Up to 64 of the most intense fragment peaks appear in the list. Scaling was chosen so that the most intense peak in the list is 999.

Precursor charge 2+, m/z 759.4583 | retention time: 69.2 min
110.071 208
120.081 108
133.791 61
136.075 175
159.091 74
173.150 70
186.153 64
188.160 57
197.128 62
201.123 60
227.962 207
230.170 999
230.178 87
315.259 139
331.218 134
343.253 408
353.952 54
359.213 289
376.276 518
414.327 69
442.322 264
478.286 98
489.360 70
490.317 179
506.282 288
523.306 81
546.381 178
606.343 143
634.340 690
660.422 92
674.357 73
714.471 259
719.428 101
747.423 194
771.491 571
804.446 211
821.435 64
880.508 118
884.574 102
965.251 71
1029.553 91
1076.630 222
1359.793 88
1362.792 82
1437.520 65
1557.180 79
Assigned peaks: 376.276 [y1 +K(tmt)] | 489.360 [y2 +I] | 546.381 [y3 +G] | 714.471 [y5 +PA] | 771.491 [y6 +G] | 884.574 [y7 +I] | 359.213 [b1 +(tmt)-E] | 506.282 [b2 +F] | 634.340 [b3 +Q] | 747.423 [b4 +I] | 804.446 [b5 +G] | 1029.553 [b8 +PAG] | 331.218 [a1] | 478.286 [a2] | 606.343 [a3] | 719.428 [a4] | 120.081 [imm(F)] | 230.170 [intact tag]
Assignment: (tmt)-EFQIGPAGIK(tmt) - high, 99%
PTMs: a TMT 6/10/11-plex tag on the N-terminus and a TMT 6/10/11-plex tag on K10; Molecular formula: C65[13C]8H118N14[15N]2O18; Calculated monoisotopic mass: 1516.9019 Da; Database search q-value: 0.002; From protein: Glutamine synthetase 1, mitochondrial (Gs1, P20477); Location: 240-249; Specificity: one end was not made by the enzyme; Order taken from the database: P6-A7

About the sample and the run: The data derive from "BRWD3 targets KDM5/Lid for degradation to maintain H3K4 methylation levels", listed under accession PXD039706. The analysed material came from Drosophila melanogaster. Sample conditions: material: embryos; time: 18-24 h after egg laying; extract: anti-HA immunoprecipitation; mixed conditions: BRWD3-HA IP and Oregon-R control IP, 3 replicates each. The peptides come from proteins digested with trypsin. Spectra from Orbitrap Fusion, fragmentation method HCD.